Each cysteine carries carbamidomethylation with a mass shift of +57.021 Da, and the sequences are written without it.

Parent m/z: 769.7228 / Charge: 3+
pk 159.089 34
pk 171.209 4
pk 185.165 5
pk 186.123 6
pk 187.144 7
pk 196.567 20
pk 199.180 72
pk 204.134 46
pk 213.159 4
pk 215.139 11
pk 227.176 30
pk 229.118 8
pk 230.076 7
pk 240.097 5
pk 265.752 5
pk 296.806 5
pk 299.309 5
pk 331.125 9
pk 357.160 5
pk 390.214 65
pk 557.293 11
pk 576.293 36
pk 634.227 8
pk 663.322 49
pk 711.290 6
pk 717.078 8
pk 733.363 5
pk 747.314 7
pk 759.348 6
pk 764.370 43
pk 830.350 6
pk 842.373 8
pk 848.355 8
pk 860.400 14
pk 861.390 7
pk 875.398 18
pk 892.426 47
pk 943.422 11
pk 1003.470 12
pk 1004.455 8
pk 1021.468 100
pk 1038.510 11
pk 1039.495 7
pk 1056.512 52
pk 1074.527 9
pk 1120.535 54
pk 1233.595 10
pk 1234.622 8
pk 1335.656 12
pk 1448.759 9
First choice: LINDTSDTLTLVEQTSWWGK (0.99)
Formula: C103H159N25O35
Precursor error: +1.5 ppm
Share of listed intensity explained: 82%
Protein: Fruit body lectin homologue (tap1, Q50IV4)
Residues: 9-28
Order not shown by the fragments: N3-T5, S6-D7, L9-T10, G19-K20
Fragment assignments: 159.089 [imm. W], 185.165 [int(LV-28)], 186.123 [y2-18], 187.144 [int(TL-28)], 199.180 [a2], 204.134 [y2], 213.159 [int(LV)], 215.139 [int(TL)], 227.176 [b2], 229.118 [int(VE)], 230.076 [int(ND)], 331.125 [int(NDT)], 390.214 [y3], 557.293 [b5], 576.293 [y4], 663.322 [y5], 759.348 [b7], 764.370 [y6], 842.373 [b8-18], 860.400 [b8], 875.398 [y7-17], 892.426 [y7], 1003.470 [y8-18], 1004.455 [y8-17], 1021.468 [y8], 1056.512 [b10-18], 1074.527 [b10], 1120.535 [y9]

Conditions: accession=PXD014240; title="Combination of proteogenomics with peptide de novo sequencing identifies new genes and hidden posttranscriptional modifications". The sample was taken from Sordaria macrospora. Experimental condition: strain: R19027 (wild type); genotype: wild type; genome: PRJNA391581; material: mycelium; time: 7 days; medium: BMM liquid medium; method: trypsin digestion, pH 8. Proteolytic enzyme: trypsin.